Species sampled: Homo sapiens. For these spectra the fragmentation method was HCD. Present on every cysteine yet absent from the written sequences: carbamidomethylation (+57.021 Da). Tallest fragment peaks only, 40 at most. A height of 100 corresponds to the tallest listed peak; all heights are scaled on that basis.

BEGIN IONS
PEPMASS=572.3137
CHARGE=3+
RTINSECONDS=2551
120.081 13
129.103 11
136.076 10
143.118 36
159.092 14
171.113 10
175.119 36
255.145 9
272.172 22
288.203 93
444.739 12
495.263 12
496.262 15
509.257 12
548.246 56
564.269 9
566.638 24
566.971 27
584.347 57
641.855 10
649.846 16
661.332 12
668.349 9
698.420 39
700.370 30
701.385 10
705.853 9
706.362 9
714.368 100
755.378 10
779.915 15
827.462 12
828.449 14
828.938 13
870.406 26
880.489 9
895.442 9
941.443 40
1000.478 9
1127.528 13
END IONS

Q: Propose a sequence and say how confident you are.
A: RFEDLAREPLAEIR
Conf.: confident

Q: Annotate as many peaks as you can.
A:
m/z 120.081: immonium F
m/z 175.119: y1
m/z 288.203: y2
m/z 444.739: b7 2+
m/z 509.257: b8 2+
m/z 548.246: b4
m/z 566.638: precursor-NH3 3+
m/z 566.971: precursor-NH3 3+ isotope
m/z 584.347: y10 2+
m/z 641.855: y11 2+
m/z 649.846: b11 2+
m/z 661.332: b5
m/z 698.420: y6
m/z 705.853: b12-NH3 2+
m/z 714.368: b12 2+
m/z 779.915: y13 2+
m/z 827.462: y7
m/z 1000.478: b8-NH3

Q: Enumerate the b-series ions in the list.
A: b4, b5, b7, b8, b11 and b12.